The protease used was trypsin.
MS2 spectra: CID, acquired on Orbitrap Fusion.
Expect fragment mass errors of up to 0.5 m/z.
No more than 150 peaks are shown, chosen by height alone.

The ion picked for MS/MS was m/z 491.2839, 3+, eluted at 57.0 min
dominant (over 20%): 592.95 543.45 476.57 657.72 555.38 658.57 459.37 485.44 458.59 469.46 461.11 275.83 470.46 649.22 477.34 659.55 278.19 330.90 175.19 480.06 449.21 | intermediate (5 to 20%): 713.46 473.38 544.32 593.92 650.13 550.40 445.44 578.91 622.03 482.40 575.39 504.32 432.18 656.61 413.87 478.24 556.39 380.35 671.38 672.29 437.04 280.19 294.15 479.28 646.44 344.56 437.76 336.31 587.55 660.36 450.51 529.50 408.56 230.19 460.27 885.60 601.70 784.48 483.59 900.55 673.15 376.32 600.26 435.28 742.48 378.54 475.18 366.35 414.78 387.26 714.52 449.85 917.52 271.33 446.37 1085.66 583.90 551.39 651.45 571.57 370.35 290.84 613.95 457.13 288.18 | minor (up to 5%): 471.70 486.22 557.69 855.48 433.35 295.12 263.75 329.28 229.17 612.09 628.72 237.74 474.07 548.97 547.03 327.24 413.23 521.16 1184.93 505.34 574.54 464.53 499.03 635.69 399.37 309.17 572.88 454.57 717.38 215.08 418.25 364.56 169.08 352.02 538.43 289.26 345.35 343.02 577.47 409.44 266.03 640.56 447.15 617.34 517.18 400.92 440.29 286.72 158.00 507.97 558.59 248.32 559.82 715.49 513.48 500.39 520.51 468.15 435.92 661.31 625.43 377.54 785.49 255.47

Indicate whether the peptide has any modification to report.
Yes. Modification entry: a TMT 6/10/11-plex tag on the N-terminus and carbamidomethylation on C3.

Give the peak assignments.
y1 +R at 175.19, y2 +I at 288.18, y3 +V at 387.26, y4 +A at 458.59, y5 +P at 555.38, y5^2+ at 278.19, y6 +T at 656.61, y7 +G at 713.46, y8 +A at 784.48, y9 +A at 855.48, b3 +[+229.1629]-RAC[+57.0215] at 617.34, b5^2+ +AA at 380.35, b7 +GT at 917.52, b7^2+ at 459.37, b9 +PA at 1085.66, b9^2+ at 543.45, b10^2+ +V at 592.95, b4-17 at 671.38, b7-18^2+ at 450.51, precursor-18^3+ at 485.44, y5 M+1 at 556.39, y7 M+1 at 714.52, y8 M+1 at 785.49

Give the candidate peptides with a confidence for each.
[+229.1629]-RAC[+57.0215]AAGTPAVIR, probability 0.99